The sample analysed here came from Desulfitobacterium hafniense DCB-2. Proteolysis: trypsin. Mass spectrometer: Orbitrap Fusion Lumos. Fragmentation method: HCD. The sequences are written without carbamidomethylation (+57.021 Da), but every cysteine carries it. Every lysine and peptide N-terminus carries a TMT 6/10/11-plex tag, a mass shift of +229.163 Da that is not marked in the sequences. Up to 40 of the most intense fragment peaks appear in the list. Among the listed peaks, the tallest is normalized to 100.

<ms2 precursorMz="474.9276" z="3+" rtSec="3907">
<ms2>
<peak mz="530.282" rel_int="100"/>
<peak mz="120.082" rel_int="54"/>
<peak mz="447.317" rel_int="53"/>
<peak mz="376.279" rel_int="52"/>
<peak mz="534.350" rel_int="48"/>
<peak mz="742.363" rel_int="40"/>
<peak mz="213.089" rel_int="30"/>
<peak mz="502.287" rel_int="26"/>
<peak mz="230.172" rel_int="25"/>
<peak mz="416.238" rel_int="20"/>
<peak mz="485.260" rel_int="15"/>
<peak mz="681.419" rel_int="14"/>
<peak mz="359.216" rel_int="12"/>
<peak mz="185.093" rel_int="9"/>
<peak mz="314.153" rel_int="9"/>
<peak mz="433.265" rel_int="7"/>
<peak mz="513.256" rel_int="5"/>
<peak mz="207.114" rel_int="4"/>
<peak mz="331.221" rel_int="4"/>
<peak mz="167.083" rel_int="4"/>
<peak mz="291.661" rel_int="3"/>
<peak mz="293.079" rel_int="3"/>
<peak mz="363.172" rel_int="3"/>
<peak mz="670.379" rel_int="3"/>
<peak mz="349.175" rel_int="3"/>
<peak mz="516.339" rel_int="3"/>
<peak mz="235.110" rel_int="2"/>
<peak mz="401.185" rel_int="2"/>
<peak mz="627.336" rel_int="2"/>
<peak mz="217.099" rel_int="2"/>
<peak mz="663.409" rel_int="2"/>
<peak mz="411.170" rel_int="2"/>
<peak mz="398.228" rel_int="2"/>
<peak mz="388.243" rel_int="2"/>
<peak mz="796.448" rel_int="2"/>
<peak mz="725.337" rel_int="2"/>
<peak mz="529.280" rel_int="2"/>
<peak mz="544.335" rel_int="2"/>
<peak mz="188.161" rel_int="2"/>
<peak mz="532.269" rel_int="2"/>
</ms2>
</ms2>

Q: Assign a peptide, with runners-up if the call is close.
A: EGNPDFSAK, 0.99

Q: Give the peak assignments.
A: 120.082 Imm-F; 185.093 internal-PD-28; 207.114 internal-FS-28; 213.089 internal-PD; 217.099 internal-FS-18; 230.172 cleaved tag; 235.110 internal-FS; 331.221 a1; 359.216 b1; 376.279 y1; 388.243 a2; 398.228 b2-18; 416.238 b2; 447.317 y2; 502.287 a3; 513.256 b3-17; 516.339 y3-18; 530.282 b3; 534.350 y3; 627.336 b4; 663.409 y4-18; 681.419 y4; 725.337 b5-17; 742.363 b5; 796.448 y5

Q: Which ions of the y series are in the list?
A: y1, y2, y3, y4 and y5.